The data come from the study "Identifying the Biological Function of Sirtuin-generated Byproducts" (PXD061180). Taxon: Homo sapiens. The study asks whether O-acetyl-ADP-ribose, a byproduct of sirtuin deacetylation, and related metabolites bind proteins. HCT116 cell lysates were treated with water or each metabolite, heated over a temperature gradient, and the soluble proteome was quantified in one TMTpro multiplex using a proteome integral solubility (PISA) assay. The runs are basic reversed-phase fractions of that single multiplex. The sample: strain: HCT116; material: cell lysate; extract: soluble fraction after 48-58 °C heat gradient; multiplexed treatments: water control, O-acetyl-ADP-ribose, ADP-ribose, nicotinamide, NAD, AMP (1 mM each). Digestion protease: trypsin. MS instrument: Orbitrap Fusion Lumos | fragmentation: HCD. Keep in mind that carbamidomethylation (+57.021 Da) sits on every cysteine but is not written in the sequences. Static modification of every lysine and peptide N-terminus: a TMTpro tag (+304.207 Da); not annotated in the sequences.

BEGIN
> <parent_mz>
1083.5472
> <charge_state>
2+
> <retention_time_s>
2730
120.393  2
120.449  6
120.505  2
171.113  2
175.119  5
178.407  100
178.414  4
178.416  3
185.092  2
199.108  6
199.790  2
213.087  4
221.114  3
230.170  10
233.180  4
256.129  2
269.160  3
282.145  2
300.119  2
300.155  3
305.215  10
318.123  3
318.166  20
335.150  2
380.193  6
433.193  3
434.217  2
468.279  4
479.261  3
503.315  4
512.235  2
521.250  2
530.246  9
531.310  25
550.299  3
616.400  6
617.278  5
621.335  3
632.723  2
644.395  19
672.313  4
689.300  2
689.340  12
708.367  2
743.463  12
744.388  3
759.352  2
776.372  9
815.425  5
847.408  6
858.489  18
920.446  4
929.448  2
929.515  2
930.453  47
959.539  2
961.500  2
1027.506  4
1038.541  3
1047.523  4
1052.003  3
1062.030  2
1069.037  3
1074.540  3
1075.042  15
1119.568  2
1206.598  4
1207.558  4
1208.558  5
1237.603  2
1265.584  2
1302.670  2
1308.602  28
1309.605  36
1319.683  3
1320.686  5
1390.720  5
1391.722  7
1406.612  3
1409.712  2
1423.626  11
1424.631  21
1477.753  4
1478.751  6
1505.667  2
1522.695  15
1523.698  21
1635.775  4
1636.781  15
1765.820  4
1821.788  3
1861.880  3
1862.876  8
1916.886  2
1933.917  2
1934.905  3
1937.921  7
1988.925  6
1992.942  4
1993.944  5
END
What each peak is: 1309.605 y12 iso1, 1308.602 y12, 531.310 b2, 1523.698 y14 iso1, 644.395 b3, 858.489 b5, 1075.042 precursor-NH3++, 1522.695 y14, 689.340 y6, 743.463 b4, 1423.626 y13, 305.215 cleaved tag, 776.372 y7, 1391.722 b10 iso1, 616.400 a3, 847.408 y8, 1478.751 b11 iso1, 1208.558 y11 iso1, 1390.720 b10, 1320.686 b9 iso1, 175.119 y1, 1635.775 y15, 1206.598 b8, 1047.523 y10, 672.313 y6-NH3, 503.315 a2, 1207.558 y11, 1477.753 b11, 1074.540 precursor-H2O++, 318.123 y2-NH3, 1319.683 b9, 1406.612 y13-NH3, 256.129 int(ASP), 759.352 y7-NH3, 335.150 y2, 521.250 y4, 1119.568 b7, 959.539 b6, 434.217 y3, 1505.667 y14-NH3
Rank 1: PEIVDTCSLASPASVCR (very strong, 99%)
Theoretical neutral mass: 2165.0781 Da
Share of listed intensity explained: 46%
Taxon: Homo sapiens
Observed mass: 2165.080 Da
Another precursor seems to contribute: YFEADPPGQVAASPDPTT (2+, m/z 1084.03): 221.114 y2, 318.166 y3, 433.193 y4, 530.246 y5, 617.278 y6, 744.388 b3, 815.425 b4, 930.453 b5, 1027.506 b6, 1237.603 y13